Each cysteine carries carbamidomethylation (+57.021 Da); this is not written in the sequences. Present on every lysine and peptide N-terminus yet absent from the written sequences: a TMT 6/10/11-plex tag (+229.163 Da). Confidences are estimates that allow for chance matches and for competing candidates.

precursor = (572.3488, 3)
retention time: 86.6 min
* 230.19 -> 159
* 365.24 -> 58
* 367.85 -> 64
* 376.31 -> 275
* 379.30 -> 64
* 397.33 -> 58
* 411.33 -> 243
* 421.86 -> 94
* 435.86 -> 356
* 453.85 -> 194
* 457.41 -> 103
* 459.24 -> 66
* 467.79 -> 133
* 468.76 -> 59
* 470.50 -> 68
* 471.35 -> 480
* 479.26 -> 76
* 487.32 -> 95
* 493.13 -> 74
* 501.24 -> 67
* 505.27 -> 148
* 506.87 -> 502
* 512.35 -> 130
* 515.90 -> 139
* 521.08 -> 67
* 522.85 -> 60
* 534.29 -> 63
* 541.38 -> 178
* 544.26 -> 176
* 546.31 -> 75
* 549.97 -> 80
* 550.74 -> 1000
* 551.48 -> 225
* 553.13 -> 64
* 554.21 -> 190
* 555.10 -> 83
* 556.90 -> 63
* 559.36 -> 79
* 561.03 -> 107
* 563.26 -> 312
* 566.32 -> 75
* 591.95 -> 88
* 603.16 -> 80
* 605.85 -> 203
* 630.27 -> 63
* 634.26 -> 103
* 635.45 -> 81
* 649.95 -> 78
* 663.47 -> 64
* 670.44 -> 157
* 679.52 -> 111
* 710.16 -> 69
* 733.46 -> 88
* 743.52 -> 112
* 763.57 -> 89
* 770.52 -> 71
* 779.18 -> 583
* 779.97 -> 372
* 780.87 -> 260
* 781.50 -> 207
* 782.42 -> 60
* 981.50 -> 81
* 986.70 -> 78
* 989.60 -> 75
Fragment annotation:
  376.31 y1
  505.27 y2
  634.26 y3
  781.50 y4
  981.50 y6
  367.85 b2^2
  411.33 b3^2
  467.79 b4^2
  541.38 b5^2
  605.85 b6^2
  670.44 b7^2
  487.32 y2-H2O
  559.36 a1
  782.42 y4 M+1
Proposed peptide: KFSIFEEK
Posterior probability: 99%
PTMs: only the fixed ones; Formula: C73[13C]12H134N13[15N]3O20; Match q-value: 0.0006; Source protein: RWD domain-containing protein 2B (RWDD2B, P57060); Taxon: Homo sapiens; Neutral mass: 1714.025 Da; Residues whose order the peaks leave open: K1-F2

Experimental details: The material is from Homo sapiens. Sample conditions: fraction: 5. Protein cleavage by trypsin. Fragmentation was carried out by CID, with Orbitrap Fusion Lumos as the instrument. MS2 resolution: low (0.5 m/z tolerance).